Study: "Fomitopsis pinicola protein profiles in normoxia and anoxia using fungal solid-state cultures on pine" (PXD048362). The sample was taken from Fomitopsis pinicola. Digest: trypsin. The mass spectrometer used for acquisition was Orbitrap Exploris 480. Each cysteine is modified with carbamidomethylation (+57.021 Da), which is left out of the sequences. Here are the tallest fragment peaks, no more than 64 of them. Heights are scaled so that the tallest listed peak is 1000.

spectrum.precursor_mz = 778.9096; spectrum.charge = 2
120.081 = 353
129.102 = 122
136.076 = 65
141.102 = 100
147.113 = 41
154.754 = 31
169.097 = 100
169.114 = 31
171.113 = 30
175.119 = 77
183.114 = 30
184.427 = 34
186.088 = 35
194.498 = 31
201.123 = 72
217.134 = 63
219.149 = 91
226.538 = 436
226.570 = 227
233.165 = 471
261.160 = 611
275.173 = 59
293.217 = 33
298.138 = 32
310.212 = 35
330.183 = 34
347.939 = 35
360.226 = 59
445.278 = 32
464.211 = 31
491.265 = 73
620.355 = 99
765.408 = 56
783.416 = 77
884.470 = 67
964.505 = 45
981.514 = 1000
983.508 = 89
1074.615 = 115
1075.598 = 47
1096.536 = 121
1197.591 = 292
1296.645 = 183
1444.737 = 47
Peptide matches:
- IFVTDPTYGFLQR (0.99)
Modifications: none; Formula: C74H109N17O20; Precursor error: +0.7 ppm; Cleavages seen: 8 of 12; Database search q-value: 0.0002
Peaks accounted for:
ion	m/z
imm F	120.081
imm Y	136.076
y1	175.119
int(VT-18)	183.114
int(VT)	201.123
a2	233.165
b2	261.160
b3	360.226
y8^2	491.265
y5	620.355
y6	783.416
y7	884.470
y8-17	964.505
y8	981.514
y9	1096.536
y10	1197.591
y11	1296.645